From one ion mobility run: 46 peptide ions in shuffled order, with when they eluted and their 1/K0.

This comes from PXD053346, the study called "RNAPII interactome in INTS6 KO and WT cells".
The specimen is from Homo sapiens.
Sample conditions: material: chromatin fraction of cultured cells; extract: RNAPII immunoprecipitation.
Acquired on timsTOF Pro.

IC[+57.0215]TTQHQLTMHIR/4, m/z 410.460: 14.4 min, 1/K0 0.724
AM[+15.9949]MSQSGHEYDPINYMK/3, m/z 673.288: 21.8 min, 1/K0 0.838
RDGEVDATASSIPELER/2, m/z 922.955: 21.1 min, 1/K0 1.060
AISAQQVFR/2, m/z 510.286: 19.9 min, 1/K0 0.815
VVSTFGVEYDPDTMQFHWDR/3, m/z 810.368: 36.0 min, 1/K0 0.926
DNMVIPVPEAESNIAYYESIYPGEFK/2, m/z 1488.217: 42.5 min, 1/K0 1.419
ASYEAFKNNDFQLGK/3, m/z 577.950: 22.5 min, 1/K0 0.786
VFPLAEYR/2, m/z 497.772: 26.3 min, 1/K0 0.830
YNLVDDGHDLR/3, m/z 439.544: 17.4 min, 1/K0 0.777
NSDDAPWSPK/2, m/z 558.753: 16.5 min, 1/K0 0.860
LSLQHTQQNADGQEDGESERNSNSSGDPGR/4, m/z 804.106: 10.4 min, 1/K0 0.910
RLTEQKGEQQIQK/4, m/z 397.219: 6.3 min, 1/K0 0.713
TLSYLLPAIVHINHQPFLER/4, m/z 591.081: 37.0 min, 1/K0 0.846
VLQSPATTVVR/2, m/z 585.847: 17.5 min, 1/K0 0.875
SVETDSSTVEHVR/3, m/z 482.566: 10.9 min, 1/K0 0.768
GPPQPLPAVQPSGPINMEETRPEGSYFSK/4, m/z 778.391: 29.2 min, 1/K0 1.011
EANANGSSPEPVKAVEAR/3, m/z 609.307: 12.6 min, 1/K0 0.869
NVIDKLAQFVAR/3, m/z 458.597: 35.0 min, 1/K0 0.733
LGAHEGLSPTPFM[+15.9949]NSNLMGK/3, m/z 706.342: 25.0 min, 1/K0 0.857
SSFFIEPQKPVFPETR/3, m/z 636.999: 29.7 min, 1/K0 0.865
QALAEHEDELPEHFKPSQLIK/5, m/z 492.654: 23.3 min, 1/K0 0.813
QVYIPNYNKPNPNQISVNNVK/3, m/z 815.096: 22.9 min, 1/K0 0.924
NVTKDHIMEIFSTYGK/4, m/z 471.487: 28.7 min, 1/K0 0.792
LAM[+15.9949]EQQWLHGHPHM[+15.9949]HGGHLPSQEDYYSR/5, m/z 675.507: 15.4 min, 1/K0 0.925
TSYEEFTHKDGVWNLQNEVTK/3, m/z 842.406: 25.4 min, 1/K0 0.951
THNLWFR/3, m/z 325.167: 20.0 min, 1/K0 0.686
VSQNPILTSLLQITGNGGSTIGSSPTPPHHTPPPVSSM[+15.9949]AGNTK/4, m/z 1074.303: 39.0 min, 1/K0 1.109
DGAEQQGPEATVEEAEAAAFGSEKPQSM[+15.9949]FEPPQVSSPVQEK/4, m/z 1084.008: 35.9 min, 1/K0 1.130
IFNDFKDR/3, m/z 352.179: 15.5 min, 1/K0 0.707
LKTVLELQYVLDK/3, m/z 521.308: 32.6 min, 1/K0 0.776
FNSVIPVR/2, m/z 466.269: 22.5 min, 1/K0 0.773
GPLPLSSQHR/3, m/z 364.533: 12.7 min, 1/K0 0.710
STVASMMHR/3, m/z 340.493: 12.4 min, 1/K0 0.674
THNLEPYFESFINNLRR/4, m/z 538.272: 37.1 min, 1/K0 0.811
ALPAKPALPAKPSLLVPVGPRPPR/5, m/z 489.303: 25.6 min, 1/K0 0.886
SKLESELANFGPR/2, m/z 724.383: 24.4 min, 1/K0 1.013
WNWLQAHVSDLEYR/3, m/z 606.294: 32.6 min, 1/K0 0.811
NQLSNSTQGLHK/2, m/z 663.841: 9.3 min, 1/K0 0.952
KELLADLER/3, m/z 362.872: 19.9 min, 1/K0 0.688
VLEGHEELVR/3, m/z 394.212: 13.3 min, 1/K0 0.735
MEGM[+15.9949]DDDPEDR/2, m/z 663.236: 8.7 min, 1/K0 0.888
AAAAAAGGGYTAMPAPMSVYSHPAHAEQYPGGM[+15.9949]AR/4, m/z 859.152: 22.7 min, 1/K0 1.012
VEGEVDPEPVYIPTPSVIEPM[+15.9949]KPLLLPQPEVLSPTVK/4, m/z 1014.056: 42.0 min, 1/K0 1.181
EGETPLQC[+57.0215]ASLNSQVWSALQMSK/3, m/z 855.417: 39.6 min, 1/K0 1.056
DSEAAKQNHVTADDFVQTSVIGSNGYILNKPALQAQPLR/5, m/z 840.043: 30.8 min, 1/K0 1.056
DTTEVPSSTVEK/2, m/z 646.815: 12.0 min, 1/K0 0.893